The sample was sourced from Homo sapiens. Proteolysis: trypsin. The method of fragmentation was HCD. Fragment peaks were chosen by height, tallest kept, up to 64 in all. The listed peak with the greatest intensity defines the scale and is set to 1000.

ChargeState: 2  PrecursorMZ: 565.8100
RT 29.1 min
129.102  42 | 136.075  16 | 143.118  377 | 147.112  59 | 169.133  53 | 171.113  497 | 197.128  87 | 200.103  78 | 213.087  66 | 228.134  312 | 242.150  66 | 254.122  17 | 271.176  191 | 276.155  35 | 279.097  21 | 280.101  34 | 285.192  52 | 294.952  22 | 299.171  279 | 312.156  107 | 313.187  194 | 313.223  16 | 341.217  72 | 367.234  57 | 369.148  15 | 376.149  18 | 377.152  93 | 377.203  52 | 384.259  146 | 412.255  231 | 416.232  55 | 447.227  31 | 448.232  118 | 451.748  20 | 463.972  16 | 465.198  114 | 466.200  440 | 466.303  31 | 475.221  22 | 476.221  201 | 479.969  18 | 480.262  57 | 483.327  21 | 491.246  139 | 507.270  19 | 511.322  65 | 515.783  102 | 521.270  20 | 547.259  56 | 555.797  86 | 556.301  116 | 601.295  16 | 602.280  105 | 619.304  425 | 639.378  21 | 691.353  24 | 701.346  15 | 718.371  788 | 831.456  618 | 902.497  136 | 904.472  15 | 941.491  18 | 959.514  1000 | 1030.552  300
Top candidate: VAGALVQNTEK selected as M+1 (prob. 90%)
Formula: C48H84N14O17; Calculated mass: 1128.6139 Da; Precursor neutral mass: 1129.605 Da (M+1 peak)
Fragment assignments:
y1-H2O	129.102
a2	143.118
y1	147.112
b2	171.113
int(AGA)	200.103
b3	228.134
int(GAL)	242.150
a4	271.176
y2	276.155
b4	299.171
int(AGAL)	313.187
int(LVQ)	341.217
y3	377.203
a5	384.259
b5	412.255
y7^2	416.232
y8^2	451.748
y9^2	480.262
a6	483.327
y4	491.246
y10-NH3^2	507.270
b6	511.322
y10^2	515.783
y5-H2O	601.295
y5-NH3	602.280
y5	619.304
b7	639.378
y6-NH3	701.346
y6	718.371
y7	831.456
y8	902.497
y9	959.514
y10	1030.552